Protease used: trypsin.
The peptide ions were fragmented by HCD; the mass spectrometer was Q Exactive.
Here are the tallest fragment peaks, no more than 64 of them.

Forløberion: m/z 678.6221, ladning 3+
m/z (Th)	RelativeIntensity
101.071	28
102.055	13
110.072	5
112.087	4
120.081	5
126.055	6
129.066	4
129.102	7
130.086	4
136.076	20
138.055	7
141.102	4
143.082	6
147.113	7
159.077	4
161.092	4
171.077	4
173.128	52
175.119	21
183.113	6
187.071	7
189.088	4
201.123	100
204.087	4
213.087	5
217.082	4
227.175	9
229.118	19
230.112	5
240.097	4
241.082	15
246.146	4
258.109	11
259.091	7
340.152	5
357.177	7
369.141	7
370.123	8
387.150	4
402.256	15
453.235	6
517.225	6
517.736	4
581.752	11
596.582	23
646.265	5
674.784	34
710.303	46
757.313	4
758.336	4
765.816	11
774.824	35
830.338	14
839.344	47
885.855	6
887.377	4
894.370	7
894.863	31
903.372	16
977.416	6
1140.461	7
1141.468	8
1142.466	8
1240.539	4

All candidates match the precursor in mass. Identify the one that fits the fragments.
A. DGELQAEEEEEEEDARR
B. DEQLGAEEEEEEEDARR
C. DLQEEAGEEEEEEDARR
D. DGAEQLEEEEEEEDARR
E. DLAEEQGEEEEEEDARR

Answer: C
The number of matched b and y ions is 5 for A, 6 for B, 10 for C, 5 for D and 8 for E.

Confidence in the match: almost certain
Fragment matches:
101.071,Imm-Q
102.055,Imm-E
112.087,Imm-R-NH3
129.066,int. AG
159.077,int. GE-CO
175.119,y1
187.071,int. GE
201.123,a2
229.118,b2
230.112,int. QE-CO
240.097,int. QE-H2O
241.082,int. EE-H2O
258.109,int. QE
259.091,int. EE
340.152,b3-NH3
357.177,b3
369.141,int. QEE-H2O
387.150,int. QEE
402.256,y3
581.752,y9++
674.784,y11++
710.303,y12++
758.336,y6-NH3
765.816,y13-H2O++
774.824,y13++
830.338,y14-H2O++
839.344,y14++
887.377,y7-NH3
894.370,y15-H2O++
894.863,y15-NH3++
903.372,y15++